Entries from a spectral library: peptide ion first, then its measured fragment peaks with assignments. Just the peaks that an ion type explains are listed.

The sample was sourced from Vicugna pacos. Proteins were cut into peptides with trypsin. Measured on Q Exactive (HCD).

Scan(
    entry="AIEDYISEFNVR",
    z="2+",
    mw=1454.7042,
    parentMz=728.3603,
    mz=[102.055, 120.081, 136.076, 157.133, 158.092, 173.128, 175.119, 183.113, 185.128, 199.071, 201.123, 217.081, 227.066, 245.076, 251.102, 262.119, 274.187, 279.097, 358.160, 371.203, 388.229, 390.129, 408.140, 429.197, 535.298, 664.341, 751.372, 864.456, 1027.519, 1142.546, 1271.588],
    ab=[6, 12, 94, 100, 5, 10, 25, 18, 34, 5, 13, 10, 8, 19, 9, 7, 6, 10, 6, 6, 5, 6, 10, 6, 20, 9, 50, 25, 14, 11, 11],
    annotation=["immonium E", "immonium F", "immonium Y", "a2", "y1-NH3", "int. IS-CO", "y1", "int. IS-H2O", "b2", "int. SE-H2O", "int. IS", "int. SE", "int. ED-H2O", "int. ED", "int. DY-CO", "int. FN", "y2", "int. DY", "int. IED", "y3-NH3", "y3", "int. EDY-H2O", "int. EDY", "b4", "y4", "y5", "y6", "y7", "y8", "y9", "y10"]
)
ID confidence: near certain, 99%

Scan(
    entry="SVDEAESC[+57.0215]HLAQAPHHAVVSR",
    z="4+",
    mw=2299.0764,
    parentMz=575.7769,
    mz=[159.113, 173.092, 175.119, 187.108, 199.071, 200.103, 201.087, 207.125, 209.104, 217.082, 223.155, 235.119, 245.077, 245.125, 251.150, 262.150, 298.098, 302.136, 308.171, 316.114, 334.695, 361.220, 385.130, 403.225, 451.752, 460.287, 531.325, 586.819, 643.362, 668.384, 711.893, 805.441, 902.494, 973.529, 1101.591, 1172.626, 1285.719],
    ab=[100, 5, 37, 17, 6, 5, 9, 8, 8, 26, 7, 12, 38, 5, 8, 4, 8, 8, 5, 9, 13, 7, 8, 10, 10, 12, 39, 9, 6, 39, 5, 11, 34, 10, 6, 14, 6],
    annotation=["a2", "int. EA-CO", "y1", "b2", "int. ES-H2O", "int. AQ", "int. EA", "int. PH-CO", "int. HA", "int. ES", "int. HL-CO", "int. PH", "int. DE", "y2-NH3", "int. HL", "y2", "int. C[+57.0215]H", "b3", "int. HAV", "int. DEA", "y6(2+)", "y3", "int. SC[+57.0215]H", "y7(2+)", "y8(2+)", "y4", "y5", "y11(2+)", "y12(2+)", "y6", "y13(2+)", "y7", "y8", "y9", "y10", "y11", "y12"]
)
ID confidence: near certain, 99%

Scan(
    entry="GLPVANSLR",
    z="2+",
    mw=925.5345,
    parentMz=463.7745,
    mz=[70.066, 72.081, 86.097, 87.056, 112.087, 143.118, 158.092, 169.133, 171.112, 173.128, 175.119, 186.087, 197.128, 201.123, 202.082, 255.107, 268.165, 271.176, 273.118, 288.202, 358.209, 375.234, 378.721, 472.250, 489.277, 543.290, 560.313, 659.382, 756.434],
    ab=[100, 47, 46, 2, 3, 31, 6, 49, 4, 8, 17, 1, 14, 3, 1, 2, 3, 2, 2, 4, 2, 2, 2, 2, 5, 2, 34, 13, 5],
    annotation=["immonium P", "immonium V", "immonium L/I", "immonium N", "immonium R-NH3", "a2", "y1-NH3", "int. PV-CO", "b2", "int. SL-CO", "y1", "int. AN", "int. PV", "int. SL", "int. NS", "int. ANS-H2O", "b3", "y2-NH3", "int. ANS", "y2", "y3-NH3", "y3", "y7(2+)", "y4-NH3", "y4", "y5-NH3", "y5", "y6", "y7"]
)
ID confidence: near certain, 99%